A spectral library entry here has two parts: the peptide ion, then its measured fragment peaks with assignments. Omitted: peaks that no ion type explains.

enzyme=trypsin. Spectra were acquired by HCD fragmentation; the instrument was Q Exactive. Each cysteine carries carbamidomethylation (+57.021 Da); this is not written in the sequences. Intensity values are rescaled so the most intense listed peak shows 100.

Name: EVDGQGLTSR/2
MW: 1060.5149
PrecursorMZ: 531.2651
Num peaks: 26
74.061 6 immonium T
84.045 9 immonium E-H2O
86.097 21 immonium L/I
88.040 8 immonium D
101.071 11 immonium Q
102.055 13 a1
173.056 8 internal-DG
175.119 22 y1
186.087 6 internal-GQ
201.123 93 a2
211.108 34 b2-H2O
229.118 17 b2
262.151 20 y2
301.114 16 internal-DGQ
326.135 19 b3-H2O
363.198 46 y3
400.181 13 internal-VDGQ
476.283 13 y4
533.304 100 y5
568.234 15 b6-H2O
644.332 6 y6-NH3
661.364 13 y6
701.355 6 y7-NH3
718.383 35 y7
816.383 5 y8-NH3
833.410 84 y8
ID confidence: 0.99

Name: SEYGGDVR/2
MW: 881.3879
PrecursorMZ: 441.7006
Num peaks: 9
72.082 80 immonium V
136.076 98 immonium Y
158.092 29 y1-NH3
175.119 70 y1
189.087 100 a2
217.082 68 b2
274.187 99 y2
503.257 53 y5
666.320 70 y6
ID confidence: 0.98

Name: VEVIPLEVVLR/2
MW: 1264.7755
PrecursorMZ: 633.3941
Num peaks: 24
102.055 1 immonium E
175.119 2 y1
183.148 1 internal-IP-CO
185.164 5 internal-VI-CO
201.123 12 a2
211.144 2 internal-IP
213.159 2 internal-VI
229.118 62 b2
300.191 2 a3
328.186 52 b3
340.185 1 internal-PLE
342.202 2 internal-EVI
413.264 16 y7^2
439.254 1 internal-EVIP
441.271 3 b4
469.805 3 y8^2
486.338 4 y4
538.325 1 b5
615.384 4 y5
728.467 3 y6
808.490 1 y7-NH3
825.517 100 y7
938.602 12 y8
1037.670 13 y9
ID confidence: 0.99